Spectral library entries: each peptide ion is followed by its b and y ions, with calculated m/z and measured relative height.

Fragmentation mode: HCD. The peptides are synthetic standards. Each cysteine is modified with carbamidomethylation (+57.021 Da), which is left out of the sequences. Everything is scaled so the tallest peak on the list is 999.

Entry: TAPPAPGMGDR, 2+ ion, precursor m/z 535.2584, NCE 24
173.092 16 b2
175.119 17 y1
270.145 30 b3
367.198 8 b4
400.690 8 y8^2+
449.216 999 y9^2+
535.287 198 b6
632.282 23 y6
800.372 43 y8
897.425 36 y9

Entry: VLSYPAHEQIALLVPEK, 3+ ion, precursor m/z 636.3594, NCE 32
147.113 93 y1
187.108 3 y3^2+
213.160 270 b2
276.155 50 y2
300.192 48 b3
349.726 1 y6^2+
373.208 999 y3
463.255 2 b4
472.277 108 y4
513.256 5 b9^2+
569.798 2 b10^2+
585.361 41 y5
605.317 4 b11^2+
638.867 114 y11^2+
661.859 3 b12^2+
674.385 19 y12^2+
698.445 35 y6
722.912 341 y13^2+
769.482 49 y7
804.443 51 y14^2+
847.959 170 y15^2+
882.566 19 y8
897.446 2 b8
904.501 58 y16^2+
1010.624 25 y9
1025.505 12 b9
1138.589 7 b10
1139.667 35 y10
1209.626 6 b11
1276.726 19 y11
1322.710 66 b12
1347.763 10 y12
1435.794 14 b13
1444.816 16 y13

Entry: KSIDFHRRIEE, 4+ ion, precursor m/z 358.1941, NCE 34
148.060 127 y1
216.134 73 b2
277.103 7 y2
280.488 79 y6^3+
329.218 42 b3
329.510 73 y7^3+
351.698 98 y5^2+
405.547 9 y9^3+
420.228 889 y6^2+
434.558 6 y10^3+
442.741 16 b7^2+
444.245 63 b4
493.762 664 y7^2+
520.791 27 b8^2+
546.288 52 y4
551.275 999 y8^2+
607.817 98 y9^2+

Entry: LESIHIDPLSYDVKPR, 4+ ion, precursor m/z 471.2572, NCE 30
175.119 389 y1
243.134 579 b2
250.171 540 y4^2+
272.172 710 y2
307.685 150 y5^2+
389.216 258 y6^2+
400.267 685 y3
432.732 251 y7^2+
480.593 408 y12^3+
499.335 611 y4
537.801 512 y9^2+
547.298 178 y14^3+
595.314 235 y10^2+
614.362 999 y5
777.425 578 y6
864.457 974 y7